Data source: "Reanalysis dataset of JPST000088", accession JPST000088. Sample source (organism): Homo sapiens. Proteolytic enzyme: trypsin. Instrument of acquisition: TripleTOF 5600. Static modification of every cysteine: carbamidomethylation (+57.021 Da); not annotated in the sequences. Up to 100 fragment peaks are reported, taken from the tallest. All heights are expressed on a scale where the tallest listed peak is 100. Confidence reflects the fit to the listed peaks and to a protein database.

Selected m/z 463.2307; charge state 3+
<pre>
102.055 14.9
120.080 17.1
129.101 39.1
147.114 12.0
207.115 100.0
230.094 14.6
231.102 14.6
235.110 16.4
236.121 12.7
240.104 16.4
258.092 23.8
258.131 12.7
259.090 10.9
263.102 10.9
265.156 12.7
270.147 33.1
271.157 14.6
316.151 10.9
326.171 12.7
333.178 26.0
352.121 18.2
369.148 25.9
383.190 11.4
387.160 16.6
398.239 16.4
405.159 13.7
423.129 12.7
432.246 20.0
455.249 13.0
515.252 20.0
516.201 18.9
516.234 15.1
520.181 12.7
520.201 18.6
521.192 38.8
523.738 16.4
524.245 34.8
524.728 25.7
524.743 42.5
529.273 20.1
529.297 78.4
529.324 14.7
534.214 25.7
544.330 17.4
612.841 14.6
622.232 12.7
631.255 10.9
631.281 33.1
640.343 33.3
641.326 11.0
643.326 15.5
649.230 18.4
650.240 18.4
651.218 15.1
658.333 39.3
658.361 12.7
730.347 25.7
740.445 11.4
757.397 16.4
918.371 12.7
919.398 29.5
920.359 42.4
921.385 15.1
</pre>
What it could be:
1) EQEFPVEPVGEK, probability 0.99
Mods: none; Molecular formula: C62H94N14O22; Theoretical neutral mass: 1386.6667 Da; Precursor mass error: +2.6 ppm; Matched intensity: 29%; Backbone bonds with an ion: 7 of 11; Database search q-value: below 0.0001; Protein's organism: Homo sapiens; Precursor neutral mass: 1386.670 Da; Residues the ladder does not order: E1-F4, G10-E11
Labelled peaks: 529.297 -> y5 | 658.333 -> y6 | 631.281 -> b5 | 333.178 -> y3 | 369.148 -> b3-H2O | 534.214 -> b4 | 730.347 -> b6 | 432.246 -> y4 | 516.201 -> b4-H2O | 120.080 -> Imm-F | 757.397 -> y7 | 102.055 -> a1 | 265.156 -> y5^2 | 326.171 -> PVE internal | 147.114 -> y1 | 641.326 -> y6-NH3 | 316.151 -> y3-NH3